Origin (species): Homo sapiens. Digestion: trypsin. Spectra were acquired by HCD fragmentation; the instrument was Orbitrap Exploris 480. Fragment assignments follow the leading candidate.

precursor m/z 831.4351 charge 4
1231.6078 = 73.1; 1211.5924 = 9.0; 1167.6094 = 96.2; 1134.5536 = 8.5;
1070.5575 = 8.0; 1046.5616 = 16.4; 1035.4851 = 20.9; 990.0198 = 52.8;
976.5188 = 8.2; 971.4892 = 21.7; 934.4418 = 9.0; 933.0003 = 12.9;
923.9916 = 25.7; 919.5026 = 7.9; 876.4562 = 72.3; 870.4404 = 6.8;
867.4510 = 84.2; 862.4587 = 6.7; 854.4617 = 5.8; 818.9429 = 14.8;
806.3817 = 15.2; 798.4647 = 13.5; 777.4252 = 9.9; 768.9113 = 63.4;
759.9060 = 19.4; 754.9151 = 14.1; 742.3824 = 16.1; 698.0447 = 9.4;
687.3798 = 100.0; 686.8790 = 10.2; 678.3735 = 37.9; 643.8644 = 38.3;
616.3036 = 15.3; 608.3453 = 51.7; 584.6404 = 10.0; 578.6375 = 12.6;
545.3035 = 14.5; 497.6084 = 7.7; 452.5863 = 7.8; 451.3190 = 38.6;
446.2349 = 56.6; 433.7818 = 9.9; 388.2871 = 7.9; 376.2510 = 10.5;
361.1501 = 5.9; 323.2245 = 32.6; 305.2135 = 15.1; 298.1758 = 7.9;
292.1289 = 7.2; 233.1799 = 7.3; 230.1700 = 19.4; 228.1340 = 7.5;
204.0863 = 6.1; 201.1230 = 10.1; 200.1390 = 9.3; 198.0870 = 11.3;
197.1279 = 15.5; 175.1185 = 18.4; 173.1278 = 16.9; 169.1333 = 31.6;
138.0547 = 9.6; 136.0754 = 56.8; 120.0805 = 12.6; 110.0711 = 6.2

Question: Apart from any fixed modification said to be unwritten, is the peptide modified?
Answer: Yes, it bears a TMTpro tag on the N-terminus, a TMTpro tag on K2 and oxidation on M19.

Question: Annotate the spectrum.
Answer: 175.1185 y1 +R, 446.2349 y4 +PSS, 545.3035 y5 +V, 806.3817 y7 +NM(+15.99), 934.4418 y8 +Q, 1035.4851 y9 +T, 1134.5536 y10 +V, 1231.6078 y11 +P, 616.3036 y11 2+, 433.7818 b2 2+ +(+304.21)-EK(+304.21), 608.3453 b5 2+ +FSD, 643.8644 b6 2+ +A, 687.3798 b7 2+ +S, 768.9113 b8 2+ +Y, 876.4562 b10 2+ +QS, 933.0003 b11 2+ +I, 990.0198 b12 2+ +N, 1046.5616 b13 2+ +I, 742.3824 y7-CH4SO, 870.4404 y8-CH4SO, 971.4892 y9-CH4SO, 1070.5575 y10-CH4SO, 1167.6094 y11-CH4SO, 678.3735 b7-H2O 2+, 759.9060 b8-H2O 2+, 867.4510 b10-H2O 2+, 923.9916 b11-H2O 2+, 169.1333 int PV-CO, 173.1278 int SI-CO, 197.1279 int PV, 200.1390 int IN-CO, 201.1230 int SI, 228.1340 int IN, 292.1289 int YQ, 298.1758 int PVT, 361.1501 int NM(+15.99)V, 120.0805 immonium F, 136.0754 immonium Y, 305.2135 whole tag

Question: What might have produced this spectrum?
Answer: (+304.21)-EK(+304.21)FSDASYQSINIPVTQNM(+15.99)VPSSR
Conf.: 0.98

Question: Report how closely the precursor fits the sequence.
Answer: The calculated m/z comes out at 831.4363, for an error of -1.4 ppm.

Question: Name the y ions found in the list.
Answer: y1, y4, y5, y7, y8, y9, y10 and y11.

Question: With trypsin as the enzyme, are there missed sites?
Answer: 1; cleavage was missed after K2.

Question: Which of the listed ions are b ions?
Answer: b2, b5, b6, b7, b8, b10, b11, b12 and b13.